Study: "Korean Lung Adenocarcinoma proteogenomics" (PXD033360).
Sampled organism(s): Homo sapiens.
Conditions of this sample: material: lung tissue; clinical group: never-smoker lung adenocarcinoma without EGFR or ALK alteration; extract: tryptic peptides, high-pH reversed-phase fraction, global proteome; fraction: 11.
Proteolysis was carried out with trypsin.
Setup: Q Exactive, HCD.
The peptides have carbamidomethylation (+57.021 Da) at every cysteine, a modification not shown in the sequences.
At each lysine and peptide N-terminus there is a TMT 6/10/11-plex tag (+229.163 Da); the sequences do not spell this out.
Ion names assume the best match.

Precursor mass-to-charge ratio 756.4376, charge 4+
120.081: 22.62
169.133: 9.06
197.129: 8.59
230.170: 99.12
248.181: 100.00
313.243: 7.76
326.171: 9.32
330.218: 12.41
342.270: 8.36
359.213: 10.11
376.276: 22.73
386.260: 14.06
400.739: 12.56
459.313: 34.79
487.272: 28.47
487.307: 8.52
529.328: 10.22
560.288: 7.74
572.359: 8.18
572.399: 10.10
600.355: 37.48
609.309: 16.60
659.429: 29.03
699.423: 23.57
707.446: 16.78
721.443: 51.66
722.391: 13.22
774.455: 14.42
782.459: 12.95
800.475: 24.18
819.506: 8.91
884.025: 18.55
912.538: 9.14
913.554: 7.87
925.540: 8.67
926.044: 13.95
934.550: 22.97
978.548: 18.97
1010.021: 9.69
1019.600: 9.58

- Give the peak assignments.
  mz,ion
376.276,y1
359.213,b1
487.272,b2
600.355,b3
699.423,b4
800.475,b5
913.554,b6
721.443,b9++
819.506,b11++
884.025,b12++
934.550,b13++
1019.600,b15++
459.313,y2-CH4SO
572.399,y3-CH4SO
659.429,y4-CH4SO
774.455,y5-CH4SO
978.548,y7-CH4SO
782.459,b5-H2O
925.540,b13-H2O++
572.359,a3
169.133,internal-PV-CO
197.129,internal-PV
326.171,internal-PVE
529.328,internal-GNK
120.081,immonium F
230.170,tag ion
926.044,b13-H2O++ isotope

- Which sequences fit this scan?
  EQIVTIGNKPVETIGFDSIM[+15.9949]K, 0.90

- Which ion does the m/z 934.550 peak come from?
  m/z 934.550 is b13++: the first 13 residues (EQIVTIGNKPVET), charge 2+.

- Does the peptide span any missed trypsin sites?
  The peptide contains none.